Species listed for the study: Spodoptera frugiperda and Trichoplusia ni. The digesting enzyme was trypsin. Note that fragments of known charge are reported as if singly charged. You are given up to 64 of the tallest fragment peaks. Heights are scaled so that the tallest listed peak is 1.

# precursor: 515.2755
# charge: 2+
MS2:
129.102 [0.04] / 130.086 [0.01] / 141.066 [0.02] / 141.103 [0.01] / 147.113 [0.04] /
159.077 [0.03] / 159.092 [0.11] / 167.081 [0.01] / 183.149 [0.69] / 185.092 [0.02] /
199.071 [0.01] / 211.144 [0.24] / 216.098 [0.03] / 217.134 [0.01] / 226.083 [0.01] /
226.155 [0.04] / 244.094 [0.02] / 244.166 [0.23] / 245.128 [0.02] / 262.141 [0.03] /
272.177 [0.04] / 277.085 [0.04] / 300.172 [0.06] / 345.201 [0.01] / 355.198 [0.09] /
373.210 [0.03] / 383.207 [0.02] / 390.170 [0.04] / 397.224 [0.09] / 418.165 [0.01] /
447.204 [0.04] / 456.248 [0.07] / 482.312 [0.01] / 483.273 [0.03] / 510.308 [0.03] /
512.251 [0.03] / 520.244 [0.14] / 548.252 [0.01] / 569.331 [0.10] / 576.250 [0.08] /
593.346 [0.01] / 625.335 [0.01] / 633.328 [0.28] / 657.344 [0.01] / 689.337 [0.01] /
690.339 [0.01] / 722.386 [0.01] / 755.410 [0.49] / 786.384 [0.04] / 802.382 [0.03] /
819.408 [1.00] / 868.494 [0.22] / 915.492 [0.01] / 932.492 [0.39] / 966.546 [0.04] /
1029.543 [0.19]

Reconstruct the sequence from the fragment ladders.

Since the precursor at m/z 515.2755 has charge 2+, its neutral mass is 1028.536 Da.

y series, C-terminal residue first, counted from water plus a proton (19.018):
y1 147.113: +128.095 = K
y2 244.166: +97.053 = P
y3 373.210: +129.044 = E
y4 520.244: +147.034 = M(+15.99)
y5 633.328: +113.084 = L/I
y6 819.408: +186.080 = W
y7 932.492: +113.084 = L/I
Last y ion to MH+: 97.05 = P

b ladder, read from the N-terminal end, beginning with a proton (1.007):
b2 211.144: +210.137 = a gap, perhaps L/I + P
b3 397.224: +186.080 = W
b4 510.308: +113.084 = L/I
b5 657.344: +147.036 = M(+15.99)
b6 786.384: +129.040 = E
Spacing between the final b ion and MH+ minus water: 225.15 = a gap, perhaps K + P

The peptide in the match is PLWLM(+15.99)EPK, at 1028.536 Da by calculation. Caveat: nothing in these steps tells L from I.

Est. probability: 99%
Fragment ions:
y6 819.408
a2 183.149
y6-CH4SO 755.410
y7 932.492
y5 633.328
b2 211.144
y2 244.166
y7-CH4SO 868.494
precursor 1029.543
y4 520.244
immonium W 159.092
y5-CH4SO 569.331
b3 397.224
y3-H2O 355.198
internal WLM(+15.99)E 576.250
y4-CH4SO 456.248
internal LW 300.172
internal WLM(+15.99) 447.204
y1-H2O 129.102
y2-H2O 226.155
internal LW-CO 272.177
b6 786.384
internal M(+15.99)E 277.085
y1 147.113
internal LM(+15.99)E 390.170
y3 373.210
b4 510.308
y6-NH3 802.382
b6-CH4SO 722.386
b5-CH4SO 593.346
b5 657.344
y1-NH3 130.086
a4 482.312